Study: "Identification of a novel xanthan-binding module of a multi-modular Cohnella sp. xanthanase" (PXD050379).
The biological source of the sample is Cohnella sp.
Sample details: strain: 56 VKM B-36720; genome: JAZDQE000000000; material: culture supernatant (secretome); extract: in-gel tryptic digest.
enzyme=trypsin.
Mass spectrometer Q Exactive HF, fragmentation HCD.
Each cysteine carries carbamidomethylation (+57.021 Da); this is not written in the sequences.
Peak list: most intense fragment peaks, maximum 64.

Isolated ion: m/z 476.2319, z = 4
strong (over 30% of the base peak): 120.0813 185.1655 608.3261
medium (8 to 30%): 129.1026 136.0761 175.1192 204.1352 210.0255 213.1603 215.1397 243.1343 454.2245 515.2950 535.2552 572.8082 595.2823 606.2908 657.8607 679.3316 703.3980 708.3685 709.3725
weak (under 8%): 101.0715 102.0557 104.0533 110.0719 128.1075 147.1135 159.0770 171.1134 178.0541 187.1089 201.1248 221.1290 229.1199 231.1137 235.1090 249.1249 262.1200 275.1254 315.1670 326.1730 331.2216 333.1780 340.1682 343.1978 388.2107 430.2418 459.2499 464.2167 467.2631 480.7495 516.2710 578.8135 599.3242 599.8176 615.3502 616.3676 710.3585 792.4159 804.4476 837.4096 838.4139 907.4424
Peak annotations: 101.0715 imm. Q, 102.0557 imm. E, 104.0533 imm. M, 110.0719 imm. H, 120.0813 imm. F, 129.1026 y1-H2O, 136.0761 imm. Y, 147.1135 y1, 187.1089 y2-NH3, 204.1352 y2, 275.1254 b2, 315.1670 y3-H2O, 333.1780 y3, 340.1682 b6 2+, 388.2107 b3, 454.2245 b8 2+, 459.2499 b4, 464.2167 y4, 516.2710 b5, 535.2552 y5, 606.2908 y6, 679.3316 b6, 792.4159 b7, 907.4424 b8
First choice: HHIAGYLDFNQAAMEGK
Match confidence: firm
Mods: none
Precursor error: +5.0 ppm
Intensity explained: 34%
Backbone bonds with an ion: 13 of 16
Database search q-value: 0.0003
Protein match: Small ribosomal subunit protein uS4 (rpsD, A0ABT6TJJ8)
Protein positions: 158-174
Neutral mass: 1900.898 Da
Residues the ladder does not order: F9-Q11